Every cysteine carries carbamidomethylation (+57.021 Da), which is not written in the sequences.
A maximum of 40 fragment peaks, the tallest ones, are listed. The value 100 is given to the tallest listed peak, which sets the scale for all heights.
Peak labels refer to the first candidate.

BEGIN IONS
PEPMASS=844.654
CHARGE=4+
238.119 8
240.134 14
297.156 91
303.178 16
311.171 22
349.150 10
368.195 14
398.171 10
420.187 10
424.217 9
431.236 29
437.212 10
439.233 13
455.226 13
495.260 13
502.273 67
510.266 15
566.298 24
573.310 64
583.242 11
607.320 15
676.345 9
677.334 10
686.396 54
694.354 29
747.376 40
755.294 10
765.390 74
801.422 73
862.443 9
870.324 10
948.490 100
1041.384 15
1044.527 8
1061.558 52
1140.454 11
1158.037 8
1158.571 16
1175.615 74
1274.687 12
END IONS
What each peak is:
303.178 → y2
431.236 → y3
502.273 → y4
573.310 → y5
686.396 → y6
801.422 → y7
948.490 → y8
1175.615 → y10
1274.687 → y11
1158.037 → y23++
297.156 → b3
455.226 → b5
694.354 → b8
765.390 → b9
862.443 → b10
437.212 → b5-H2O
676.345 → b8-H2O
747.376 → b9-H2O
240.134 → internal APA
311.171 → internal APAA
368.195 → internal APAQ
398.171 → internal PAGGD
424.217 → internal PSAPA
495.260 → internal PSAPAA
Proposed peptide: QAPSAPAAAPAQPAGGDNAGDDGNVNLFDLAAQQR
Certainty: 90%
Modified residues: none
Chemical formula: C141H219N45O52
Monoisotopic mass: 3374.5876 Da
Explained intensity: 78%
Bond coverage: 15 of 34
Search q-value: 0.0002
Observed mass: 3374.587 Da
Residues the ladder does not order: Q1-P3, S4-A5, P6-A8, A11-Q12, P13-N24, N26-L27, Q34-R35

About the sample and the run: The sample was taken from Verticillium dahliae JR2. Mycelium grown 5 days in potato dextrose medium; protein extraction, GFP-Trap agarose pull-down, chloroform-methanol extraction, trypsin digest with RapiGest, StageTip cleanup; nanoLC-MS/MS on Q Exactive HF (HCD), MaxQuant/Perseus label-free analysis. The sample: strain: JR2; material: mycelium; medium: potato dextrose medium; time: 5 days growth; extract: GFP-Trap pull-down eluate. The protease here was trypsin. Instrument: Q Exactive HF. Fragment m/z values are singly charged equivalents where a charge could be assigned, and as recorded otherwise.